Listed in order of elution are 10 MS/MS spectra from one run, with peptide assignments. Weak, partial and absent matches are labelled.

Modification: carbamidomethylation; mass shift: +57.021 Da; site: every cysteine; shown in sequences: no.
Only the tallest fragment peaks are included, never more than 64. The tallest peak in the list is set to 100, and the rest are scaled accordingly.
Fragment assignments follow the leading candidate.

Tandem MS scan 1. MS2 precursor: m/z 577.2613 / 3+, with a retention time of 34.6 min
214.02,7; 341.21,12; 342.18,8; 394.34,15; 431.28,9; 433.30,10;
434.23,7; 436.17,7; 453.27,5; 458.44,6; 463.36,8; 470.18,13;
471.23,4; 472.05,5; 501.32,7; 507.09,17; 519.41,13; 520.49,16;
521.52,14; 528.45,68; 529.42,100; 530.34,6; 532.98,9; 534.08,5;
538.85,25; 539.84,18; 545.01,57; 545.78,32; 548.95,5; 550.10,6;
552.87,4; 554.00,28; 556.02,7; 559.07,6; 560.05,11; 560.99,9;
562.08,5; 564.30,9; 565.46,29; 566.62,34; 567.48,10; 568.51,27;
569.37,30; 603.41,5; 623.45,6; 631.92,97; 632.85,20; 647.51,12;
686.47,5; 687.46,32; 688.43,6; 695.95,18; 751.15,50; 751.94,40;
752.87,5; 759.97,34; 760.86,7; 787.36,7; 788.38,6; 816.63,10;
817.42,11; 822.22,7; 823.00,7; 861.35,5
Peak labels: 759.97 y13-H3PO4++ | 394.34 y7++ or b3 | 528.45 y9++ or b8++ | 545.01 prec-H3PO4+++
Proposed peptide: IIS(+79.97)S(+79.97)ILRITS(+79.97)SSGR - very weak, 25%; alternatively IIS(+79.97)S(+79.97)ILRITSS(+79.97)SGR - very weak, 15%; alternatively IIS(+79.97)SILRIT(+79.97)SS(+79.97)SGR - very weak, 10%; alternatively IIS(+79.97)SILRIT(+79.97)S(+79.97)SSGR - very weak, 10%; alternatively anything else - weak, 40%
The site of the modification is ambiguous.

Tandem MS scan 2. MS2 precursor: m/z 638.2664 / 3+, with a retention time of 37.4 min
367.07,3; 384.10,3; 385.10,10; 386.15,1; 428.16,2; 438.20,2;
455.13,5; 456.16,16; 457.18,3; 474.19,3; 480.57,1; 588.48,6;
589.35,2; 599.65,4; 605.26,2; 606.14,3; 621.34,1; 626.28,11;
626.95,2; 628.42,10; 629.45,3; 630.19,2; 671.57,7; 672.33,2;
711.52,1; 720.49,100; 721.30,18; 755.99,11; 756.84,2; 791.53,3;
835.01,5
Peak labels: -
Proposed peptide: unassigned

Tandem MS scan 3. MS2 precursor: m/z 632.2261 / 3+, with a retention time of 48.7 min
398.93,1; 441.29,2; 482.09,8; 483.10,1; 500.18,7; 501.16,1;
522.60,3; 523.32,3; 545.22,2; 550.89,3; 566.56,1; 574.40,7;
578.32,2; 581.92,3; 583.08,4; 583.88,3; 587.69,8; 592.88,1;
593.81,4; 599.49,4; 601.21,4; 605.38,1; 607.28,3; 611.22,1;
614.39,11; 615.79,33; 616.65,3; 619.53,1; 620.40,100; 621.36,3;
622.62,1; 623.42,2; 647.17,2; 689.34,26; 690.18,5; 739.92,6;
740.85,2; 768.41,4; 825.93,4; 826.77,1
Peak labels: 522.60 y8++ | 615.79 y10++ +GE | 689.34 y11++ +F | 768.41 y13++ +GT | 825.93 y14++ +D | 500.18 b5-H2O | 501.16 b5-H2O M+1
Proposed peptide: EDDGTFGEY(+79.97)SDAEDHK - weak, 50%; alternatively EDDGTFGEYS(+79.97)DAEDHK - weak, 45%
The site of the modification is ambiguous.

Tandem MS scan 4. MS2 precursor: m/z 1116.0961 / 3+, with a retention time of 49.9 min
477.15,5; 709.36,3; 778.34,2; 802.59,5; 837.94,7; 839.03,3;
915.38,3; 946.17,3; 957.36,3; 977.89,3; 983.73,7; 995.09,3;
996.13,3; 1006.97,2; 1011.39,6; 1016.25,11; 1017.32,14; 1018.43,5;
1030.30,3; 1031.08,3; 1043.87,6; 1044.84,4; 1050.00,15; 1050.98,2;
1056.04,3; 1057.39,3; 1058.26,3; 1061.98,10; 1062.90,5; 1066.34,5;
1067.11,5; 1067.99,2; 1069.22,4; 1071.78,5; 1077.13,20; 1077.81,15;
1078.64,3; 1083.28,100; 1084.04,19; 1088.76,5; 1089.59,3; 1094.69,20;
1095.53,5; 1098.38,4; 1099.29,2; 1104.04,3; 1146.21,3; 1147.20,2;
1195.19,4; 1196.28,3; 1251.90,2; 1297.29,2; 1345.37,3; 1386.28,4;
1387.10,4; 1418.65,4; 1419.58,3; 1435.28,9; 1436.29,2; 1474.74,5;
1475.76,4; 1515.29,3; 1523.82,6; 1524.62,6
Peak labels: 477.15 y4 | 778.34 y7 +EGD | 915.38 y8 +H | 1030.30 y9 +D | 837.94 y15++ | 1418.65 y25++ | 1016.25 y27+++ +PL | 1050.00 y28+++ +T | 957.36 b9 | 1435.28 b26++ | 1017.32 y28-H3PO4+++ | 1386.28 b26-H3PO4++ | 1083.28 prec-H3PO4+++
Proposed peptide: TPTPLM(+15.99)ANDS(+79.97)TETSEAGEEEEDHEGDSENK via the M+1 peak - weak, 60%; alternatively TPTPLM(+15.99)ANDST(+79.97)ETSEAGEEEEDHEGDSENK via the M+1 peak - very weak, 20%; alternatively TPTPLM(+15.99)ANDSTETS(+79.97)EAGEEEEDHEGDSENK via the M+1 peak - very weak, 5%; alternatively anything else - very weak, 15%
The site of the modification is ambiguous.

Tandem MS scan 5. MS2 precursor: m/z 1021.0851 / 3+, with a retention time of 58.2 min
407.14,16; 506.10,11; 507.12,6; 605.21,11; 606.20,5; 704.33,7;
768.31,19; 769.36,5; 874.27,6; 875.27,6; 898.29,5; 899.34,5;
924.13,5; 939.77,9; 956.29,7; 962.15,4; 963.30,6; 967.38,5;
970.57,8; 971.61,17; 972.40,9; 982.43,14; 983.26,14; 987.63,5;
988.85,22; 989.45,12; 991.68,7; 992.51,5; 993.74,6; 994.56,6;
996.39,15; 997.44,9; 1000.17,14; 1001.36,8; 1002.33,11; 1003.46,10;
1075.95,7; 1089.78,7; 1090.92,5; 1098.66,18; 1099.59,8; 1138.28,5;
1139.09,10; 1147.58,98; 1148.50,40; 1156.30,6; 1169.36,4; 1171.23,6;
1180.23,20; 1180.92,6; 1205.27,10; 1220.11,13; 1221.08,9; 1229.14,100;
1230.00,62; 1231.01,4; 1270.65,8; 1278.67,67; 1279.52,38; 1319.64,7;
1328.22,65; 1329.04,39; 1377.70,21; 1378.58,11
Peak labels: 898.29 y7 | 970.57 y17++ | 1147.58 y20++ +PQE | 1229.14 y21++ +Y | 1278.67 y22++ +V | 1328.22 y23++ +V | 1377.70 y24++ +V | 407.14 b3 +M(+15.99)CV | 506.10 b4 +V | 605.21 b5 +V | 768.31 b6 +Y | 996.39 y8-NH3 | 1180.23 y21-H3PO4++ | 1220.11 y21-H2O++ | 1098.66 y20-H3PO4++ or y19++ | 988.85 prec-H3PO4+++ | 606.20 b5 M+1 | 769.36 b6 M+1 | 997.44 y8-NH3 M+1
Proposed peptide: M(+15.99)CVVVYPQEGNS(+79.97)GAEETTDDLEEQHK - weak, 55%; alternatively M(+15.99)CVVVYPQEGNSGAEET(+79.97)TDDLEEQHK - very weak, 20%; alternatively M(+15.99)CVVVYPQEGNSGAEETT(+79.97)DDLEEQHK - very weak, 15%
The site of the modification is ambiguous.

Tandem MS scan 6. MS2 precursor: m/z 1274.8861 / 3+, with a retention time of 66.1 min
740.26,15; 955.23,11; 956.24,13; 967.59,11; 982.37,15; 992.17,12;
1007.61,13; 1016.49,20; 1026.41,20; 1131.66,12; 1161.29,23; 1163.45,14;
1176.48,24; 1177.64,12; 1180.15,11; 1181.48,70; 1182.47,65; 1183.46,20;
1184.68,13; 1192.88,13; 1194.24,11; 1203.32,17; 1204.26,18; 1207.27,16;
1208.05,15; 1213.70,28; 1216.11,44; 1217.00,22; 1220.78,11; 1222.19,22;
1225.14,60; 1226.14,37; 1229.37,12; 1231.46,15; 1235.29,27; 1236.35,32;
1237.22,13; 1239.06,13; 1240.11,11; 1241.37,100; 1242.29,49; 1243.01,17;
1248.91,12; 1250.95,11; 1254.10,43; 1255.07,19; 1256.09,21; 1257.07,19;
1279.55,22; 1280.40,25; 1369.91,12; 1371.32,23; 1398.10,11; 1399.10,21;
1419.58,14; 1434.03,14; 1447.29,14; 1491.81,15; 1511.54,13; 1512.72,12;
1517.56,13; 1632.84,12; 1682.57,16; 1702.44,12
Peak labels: -
Proposed peptide: unassigned

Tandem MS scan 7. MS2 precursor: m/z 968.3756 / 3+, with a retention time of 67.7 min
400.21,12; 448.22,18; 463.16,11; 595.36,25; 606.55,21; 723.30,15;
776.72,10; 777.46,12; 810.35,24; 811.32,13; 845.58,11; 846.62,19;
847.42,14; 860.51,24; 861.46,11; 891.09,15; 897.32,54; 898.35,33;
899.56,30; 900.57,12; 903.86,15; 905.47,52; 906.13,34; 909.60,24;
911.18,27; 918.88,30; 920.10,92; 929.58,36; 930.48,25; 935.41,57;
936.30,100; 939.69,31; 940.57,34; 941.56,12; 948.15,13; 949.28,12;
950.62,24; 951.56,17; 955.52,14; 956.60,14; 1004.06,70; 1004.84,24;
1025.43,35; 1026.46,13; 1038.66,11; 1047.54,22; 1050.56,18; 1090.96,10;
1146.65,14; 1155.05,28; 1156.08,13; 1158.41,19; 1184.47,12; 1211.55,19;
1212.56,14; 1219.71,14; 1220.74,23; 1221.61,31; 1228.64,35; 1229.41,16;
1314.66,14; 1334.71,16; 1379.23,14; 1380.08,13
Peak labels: 448.22 y4 | 595.36 y5 +F | 723.30 y6 +Q | 810.35 y7 +S | 897.32 y8 +S | 1025.43 y9 +Q | 1211.55 y10 +W | 606.55 y10++ | 776.72 y13++ +PDE | 860.51 y14++ +S(+79.97) | 940.57 y15++ +C | 1050.56 y17++ +YG | 463.16 b4 | 1184.47 b10 | 939.69 b15++ | 1004.06 b16++ +Q | 1047.54 b17++ +S | 1090.96 b18++ +S | 1155.05 b19++ +Q | 1228.64 b20++ +F | 1314.66 b22++ +GD | 1379.23 b23++ +E | 920.10 y16-H3PO4++ | 891.09 b15-H3PO4++ | 935.41 prec-H3PO4+++ | 811.32 y7 M+1 | 898.35 y8 M+1 | 1026.46 y9 M+1 | 1212.56 y10 M+1
Proposed peptide: HVPEPEDYGCS(+79.97)PDEWQSSQFGDEK - very strong, 98%

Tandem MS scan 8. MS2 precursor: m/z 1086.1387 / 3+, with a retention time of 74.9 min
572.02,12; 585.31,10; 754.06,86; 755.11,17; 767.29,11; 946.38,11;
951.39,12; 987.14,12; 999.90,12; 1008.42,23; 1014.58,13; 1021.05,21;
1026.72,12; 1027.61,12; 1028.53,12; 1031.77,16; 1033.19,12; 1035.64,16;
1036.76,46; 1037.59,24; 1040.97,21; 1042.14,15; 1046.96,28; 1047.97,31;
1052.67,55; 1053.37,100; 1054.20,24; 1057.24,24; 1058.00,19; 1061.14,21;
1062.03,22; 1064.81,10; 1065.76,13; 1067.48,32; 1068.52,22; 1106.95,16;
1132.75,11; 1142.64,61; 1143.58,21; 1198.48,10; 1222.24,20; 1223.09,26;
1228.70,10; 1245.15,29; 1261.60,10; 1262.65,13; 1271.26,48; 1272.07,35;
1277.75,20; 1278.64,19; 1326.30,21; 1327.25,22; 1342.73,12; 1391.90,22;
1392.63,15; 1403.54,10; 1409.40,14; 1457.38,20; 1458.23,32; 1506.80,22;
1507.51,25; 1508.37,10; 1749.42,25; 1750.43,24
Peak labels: 946.38 y9 | 1142.64 y11 +PV | 572.02 y11++ | 1506.80 y15 | 754.06 y15++ | 1245.15 y23++ | 767.29 b6 | 951.39 b8 +PS | 1749.42 b14 | 1057.24 b19-H3PO4++ or b18++ | 1053.37 prec-H3PO4+++ | 1143.58 y11 M+1 | 1750.43 b14 M+1
Proposed peptide: CYSVQEPSEDS(+79.97)EEEPPAVPVVVAESQSAR via the M+1 peak - very weak, 35%; alternatively CYSVQEPS(+79.97)EDSEEEPPAVPVVVAESQSAR via the M+1 peak - very weak, 20%; alternatively anything else - weak, 45%
The site of the modification is ambiguous.

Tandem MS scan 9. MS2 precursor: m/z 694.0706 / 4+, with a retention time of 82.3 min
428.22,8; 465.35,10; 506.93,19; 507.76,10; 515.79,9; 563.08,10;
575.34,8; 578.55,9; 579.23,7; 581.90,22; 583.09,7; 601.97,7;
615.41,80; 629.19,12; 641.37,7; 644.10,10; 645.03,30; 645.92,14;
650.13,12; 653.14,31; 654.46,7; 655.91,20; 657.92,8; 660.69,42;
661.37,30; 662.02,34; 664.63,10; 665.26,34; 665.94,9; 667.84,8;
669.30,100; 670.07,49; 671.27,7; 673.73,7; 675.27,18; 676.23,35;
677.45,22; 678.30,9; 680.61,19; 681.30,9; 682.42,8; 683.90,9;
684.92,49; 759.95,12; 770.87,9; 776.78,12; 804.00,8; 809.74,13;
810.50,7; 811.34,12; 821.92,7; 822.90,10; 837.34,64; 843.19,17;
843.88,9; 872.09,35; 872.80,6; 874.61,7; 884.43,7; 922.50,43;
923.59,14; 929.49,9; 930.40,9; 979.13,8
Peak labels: 759.95 y13++ | 872.09 y15++ +GS(+79.97) | 922.50 y16++ +T | 615.41 y16+++ | 979.13 y17++ +L | 653.14 y17+++ | 575.34 b5 | 929.49 b8 +QLL | 676.23 b12++ | 428.22 b4-H2O | 843.19 y22+++ or y14++ | 669.30 prec-H3PO4++++
Proposed peptide: NMTVEQLLTGS(+79.97)PTS(+79.97)PTVEPEKPTR via the M+1 peak - weak, 50%; alternatively NMTVEQLLTGS(+79.97)PTSPT(+79.97)VEPEKPTR via the M+1 peak - very weak, 10%; alternatively NMTVEQLLTGS(+79.97)PTSPTVEPEKPT(+79.97)R via the M+1 peak - very weak, 5%; alternatively anything else - very weak, 35%
The site of the modification is ambiguous.

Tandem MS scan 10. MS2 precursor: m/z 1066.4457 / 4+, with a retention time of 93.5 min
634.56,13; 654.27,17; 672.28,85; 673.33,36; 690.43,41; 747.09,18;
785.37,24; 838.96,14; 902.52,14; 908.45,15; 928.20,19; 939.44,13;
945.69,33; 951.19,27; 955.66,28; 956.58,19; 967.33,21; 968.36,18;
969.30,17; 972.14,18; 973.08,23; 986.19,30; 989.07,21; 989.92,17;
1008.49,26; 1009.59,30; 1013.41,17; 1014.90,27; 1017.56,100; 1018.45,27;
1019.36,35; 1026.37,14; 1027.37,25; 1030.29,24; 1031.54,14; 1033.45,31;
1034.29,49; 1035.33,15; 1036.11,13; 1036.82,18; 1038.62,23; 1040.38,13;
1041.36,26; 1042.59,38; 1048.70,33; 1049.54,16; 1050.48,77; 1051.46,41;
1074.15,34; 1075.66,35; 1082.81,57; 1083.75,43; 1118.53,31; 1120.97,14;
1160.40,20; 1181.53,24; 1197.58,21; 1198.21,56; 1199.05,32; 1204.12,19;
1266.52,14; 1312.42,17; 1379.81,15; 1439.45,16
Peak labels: -
Proposed peptide: unidentified

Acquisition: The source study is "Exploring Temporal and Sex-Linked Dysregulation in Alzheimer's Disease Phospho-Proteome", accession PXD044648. Species sampled: Mus musculus. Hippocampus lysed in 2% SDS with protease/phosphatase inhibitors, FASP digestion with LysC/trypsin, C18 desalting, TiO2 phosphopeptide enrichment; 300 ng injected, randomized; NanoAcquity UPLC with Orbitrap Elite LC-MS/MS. Conditions of this sample: material: hippocampus; time: 9 months of age; extract: TiO2-enriched phosphopeptides. Protease for the digest: trypsin. The spectra come from LTQ Orbitrap Elite, and fragmentation was by CID. Fragment masses are of low resolution, good to about 0.5 m/z.